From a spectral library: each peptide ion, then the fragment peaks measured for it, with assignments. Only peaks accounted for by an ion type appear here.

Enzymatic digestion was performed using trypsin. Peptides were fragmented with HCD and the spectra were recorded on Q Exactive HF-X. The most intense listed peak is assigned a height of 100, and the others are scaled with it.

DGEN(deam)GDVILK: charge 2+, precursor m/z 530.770
{102.057, 49} imm(E)
{129.104, 41} y1-H2O
{130.088, 27} y1-NH3
{145.063, 32} a2
{147.115, 60} y1
{155.047, 6} b2-H2O
{159.079, 13} int(GE-CO)
{173.058, 53} b2
{187.074, 18} int(GE)
{227.179, 7} int(IL)
{242.189, 6} y2-H2O
{260.200, 54} y2
{274.106, 7} a3
{284.091, 17} b3-H2O
{288.086, 8} int(N(deam)GD)
{302.103, 15} b3
{373.286, 24} y3
{387.155, 20} int(N(deam)GDV)
{399.121, 12} b4-H2O
{472.356, 15} y4
{587.385, 7} y5
{644.408, 21} y6
{759.435, 100} y7
{870.471, 9} y8-H2O
{888.477, 10} y8
How sure: 0.99

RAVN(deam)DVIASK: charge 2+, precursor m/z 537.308
{129.104, 100} y1-H2O
{130.088, 37} y1-NH3
{147.115, 76} y1
{216.138, 26} y2-H2O
{234.148, 98} y2
{287.174, 11} y3-H2O
{305.186, 58} y3
{327.218, 11} b3
{385.221, 11} b7++
{418.271, 8} y4
{442.247, 40} b4
{517.339, 15} y5
{557.276, 54} b5
{632.370, 11} y6
{656.345, 81} b6
{741.433, 24} a7
{769.430, 70} b7
{812.477, 18} a8
{840.468, 65} b8
{927.503, 24} b9
How sure: 0.99

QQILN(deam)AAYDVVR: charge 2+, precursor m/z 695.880
{101.073, 8} a1
{136.077, 3} imm(Y)
{175.121, 15} y1
{199.183, 5} int(IL-CO)
{227.179, 3} int(IL)
{239.117, 31} b2-H2O
{240.101, 37} b2-NH3
{257.128, 34} b2
{274.191, 3} y2
{300.159, 3} int(LN(deam)A)
{352.202, 20} b3-H2O
{353.186, 50} b3-NH3
{370.213, 15} b3
{373.261, 17} y3
{465.288, 12} b4-H2O
{466.275, 6} b4-NH3
{488.288, 6} y4
{511.276, 5} y9++
{580.316, 12} b5-H2O
{651.354, 13} y5
{686.874, 58} precursor-H2O++
{722.393, 30} y6
{793.431, 41} y7
{890.446, 3} y8-H2O
{891.435, 5} y8-NH3
{908.459, 100} y8
{1021.545, 56} y9
{1134.631, 30} y10
How sure: 0.99

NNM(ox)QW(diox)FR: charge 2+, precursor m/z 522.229
{101.073, 26} imm(Q)
{120.083, 76} imm(F)
{175.122, 68} y1
{212.070, 22} b2-NH3
{229.097, 26} b2
{322.191, 100} y2
{359.106, 21} b3-NH3
{540.265, 26} y3
{650.314, 25} y4-H2O
{651.305, 19} y4-NH3
{668.324, 60} y4
{751.361, 24} y5-CH4SO
{815.361, 19} y5
How sure: 0.90

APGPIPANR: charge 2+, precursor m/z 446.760
{127.088, 8} int(PG-CO)
{141.104, 36} a2
{155.084, 27} int(PG)
{169.100, 21} b2
{175.121, 7} y1
{183.152, 14} int(PI-CO)
{208.111, 2} b3-H2O
{211.147, 9} int(PI)
{226.122, 8} b3
{229.131, 5} y4++
{252.138, 3} int(PGP)
{268.169, 5} int(GPI)
{334.202, 16} y6++
{360.202, 2} y3
{362.713, 3} y7++
{365.223, 10} int(PGPI)
{408.266, 5} a5
{411.241, 63} y8++
{436.262, 4} b5
{437.759, 3} precursor-H2O++
{440.231, 5} y4-NH3
{457.258, 100} y4
{570.343, 7} y5
{667.398, 25} y6
{724.419, 75} y7
{821.476, 5} y8
How sure: 0.99